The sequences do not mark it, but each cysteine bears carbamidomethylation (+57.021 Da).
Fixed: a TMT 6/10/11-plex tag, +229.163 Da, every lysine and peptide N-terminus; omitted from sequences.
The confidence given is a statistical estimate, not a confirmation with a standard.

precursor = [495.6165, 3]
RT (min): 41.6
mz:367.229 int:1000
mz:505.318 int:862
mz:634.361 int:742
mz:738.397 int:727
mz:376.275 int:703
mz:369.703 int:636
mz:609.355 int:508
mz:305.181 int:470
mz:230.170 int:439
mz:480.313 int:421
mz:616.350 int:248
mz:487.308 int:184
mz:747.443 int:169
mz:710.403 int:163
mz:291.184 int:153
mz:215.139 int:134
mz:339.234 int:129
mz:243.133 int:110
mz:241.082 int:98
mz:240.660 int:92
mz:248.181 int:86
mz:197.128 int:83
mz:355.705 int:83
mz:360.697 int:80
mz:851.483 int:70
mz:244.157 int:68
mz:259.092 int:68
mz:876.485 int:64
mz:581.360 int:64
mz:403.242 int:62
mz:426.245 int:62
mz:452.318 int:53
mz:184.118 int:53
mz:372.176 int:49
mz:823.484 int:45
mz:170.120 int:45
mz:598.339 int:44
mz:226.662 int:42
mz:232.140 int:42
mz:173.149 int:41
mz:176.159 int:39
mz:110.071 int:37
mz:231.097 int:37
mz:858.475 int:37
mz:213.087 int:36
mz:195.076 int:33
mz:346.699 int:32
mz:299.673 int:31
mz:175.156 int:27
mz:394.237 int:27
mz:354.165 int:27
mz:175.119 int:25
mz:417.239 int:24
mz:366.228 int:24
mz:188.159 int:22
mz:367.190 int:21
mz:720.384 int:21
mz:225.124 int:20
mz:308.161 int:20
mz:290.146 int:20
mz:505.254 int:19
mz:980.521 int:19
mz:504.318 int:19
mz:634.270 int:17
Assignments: 376.275 y1 | 505.318 y2 | 634.361 y3 | 747.443 y4 | 876.485 y5 | 367.229 b1 | 184.118 b1++ | 480.313 b2 | 240.660 b2++ | 609.355 b3 | 305.181 b3++ | 738.397 b4 | 369.703 b4++ | 851.483 b5 | 426.245 b5++ | 980.521 b6 | 487.308 y2-H2O | 244.157 y2-H2O++ | 616.350 y3-H2O | 858.475 y5-H2O | 720.384 b4-H2O | 360.697 b4-H2O++ | 417.239 b5-H2O++ | 339.234 a1 | 452.318 a2 | 581.360 a3 | 710.403 a4 | 823.484 a5 | 215.139 internal-LE-CO | 225.124 internal-LE-H2O | 231.097 internal-EE-CO | 241.082 internal-EE-H2O | 243.133 internal-LE | 259.092 internal-EE | 354.165 internal-LEE-H2O | 372.176 internal-LEE | 110.071 H immonium | 230.170 cleaved tag
Sequences that fit:
- HLEELEEK (confident)
Molecular formula: C60[13C]8H111N13[15N]2O21; Precursor mass error: -0.8 ppm; Source protein: Ras GTPase-activating protein-binding protein 2 (G3bp2, P97379); Position in protein: 217-224; Organism: Mus musculus; Order not fixed by the main ion series: none

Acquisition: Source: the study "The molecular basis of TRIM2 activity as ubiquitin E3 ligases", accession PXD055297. The study's record names Homo sapiens and Mus musculus. Sample conditions: method: TMT isobaric labelling, high pH reversed-phase fractionation, nanoLC-MS/MS DDA; fraction: fraction 7. Protein digestion was performed with trypsin. The technique used to fragment the peptides was HCD.